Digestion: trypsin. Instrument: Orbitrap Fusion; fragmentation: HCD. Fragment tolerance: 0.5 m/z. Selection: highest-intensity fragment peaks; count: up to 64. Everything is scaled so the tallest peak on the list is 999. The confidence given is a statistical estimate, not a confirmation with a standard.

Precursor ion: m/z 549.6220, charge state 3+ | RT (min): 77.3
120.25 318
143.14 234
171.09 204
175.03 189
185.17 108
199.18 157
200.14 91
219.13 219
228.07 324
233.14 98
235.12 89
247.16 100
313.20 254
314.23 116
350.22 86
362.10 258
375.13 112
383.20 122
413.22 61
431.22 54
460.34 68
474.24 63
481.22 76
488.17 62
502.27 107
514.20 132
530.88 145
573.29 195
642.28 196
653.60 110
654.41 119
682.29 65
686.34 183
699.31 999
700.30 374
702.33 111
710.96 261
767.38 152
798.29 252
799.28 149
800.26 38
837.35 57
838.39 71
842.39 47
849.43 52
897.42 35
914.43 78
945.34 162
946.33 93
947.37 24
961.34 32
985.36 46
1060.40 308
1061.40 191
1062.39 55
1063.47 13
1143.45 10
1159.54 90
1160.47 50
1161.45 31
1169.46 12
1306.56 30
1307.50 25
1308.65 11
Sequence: LGGIFVDFVGGAMAHR, confident
Modified residues: none; Theoretical neutral mass: 1645.8399 Da; Precursor mass error: +2.6 ppm; Matched intensity: 65%; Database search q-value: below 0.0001; Stretches of unproven order: G11-A12, A14-H15
Marked peaks: 699.31 y7, 700.30 y7 13C, 228.07 b3, 120.25 immonium F, 1060.40 y10, 313.20 a4, 798.29 y8, 143.14 a2, 171.09 b2, 642.28 y6, 1061.40 y10 13C, 175.03 y1, 945.34 y9, 767.38 y15(2+), 799.28 y8 13C, 530.88 y10(2+), 514.20 y4, 383.20 y3, 702.33 b7, 653.60 y12(2+), 946.33 y9 13C, 1159.54 y11, 350.22 y7(2+), 460.34 a5, 682.29 y7-NH3, 488.17 b5, 849.43 b8, 1160.47 y11 13C, 1306.56 y12, 1307.50 y12 13C